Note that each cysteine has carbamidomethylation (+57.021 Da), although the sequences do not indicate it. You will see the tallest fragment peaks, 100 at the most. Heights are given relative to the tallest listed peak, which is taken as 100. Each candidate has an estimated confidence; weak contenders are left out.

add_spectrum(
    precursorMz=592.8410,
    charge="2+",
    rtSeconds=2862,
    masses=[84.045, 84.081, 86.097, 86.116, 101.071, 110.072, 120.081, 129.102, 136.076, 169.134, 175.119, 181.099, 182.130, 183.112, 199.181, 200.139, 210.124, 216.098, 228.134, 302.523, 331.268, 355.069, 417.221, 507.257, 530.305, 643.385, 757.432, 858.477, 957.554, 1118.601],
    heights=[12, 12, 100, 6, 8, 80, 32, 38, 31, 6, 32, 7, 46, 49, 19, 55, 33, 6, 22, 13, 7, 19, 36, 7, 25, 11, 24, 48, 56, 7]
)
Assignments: imm L/I 86.097 | y(9) 957.554 | a(2) 200.139 | y(8) 858.477 | y(4) 417.221 | b(2)-H2O 210.124 | y(1) 175.119 | y(5) 530.305 | y(7) 757.432 | b(2) 228.134 | imm Q-NH3 84.045 | y(6) 643.385 | a(1) 101.071 | internal-TN 216.098
Rank 1: QVVTNLLGNAR
Reliability: very strong
Formula: C50H89N17O16
Matched intensity: 55%
Backbone bonds with an ion: 7 of 10

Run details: The sample originates from Microbacterium sp. Sample conditions: strain: HG3. Proteins were cut into peptides with trypsin. Instrument | Q Exactive HF.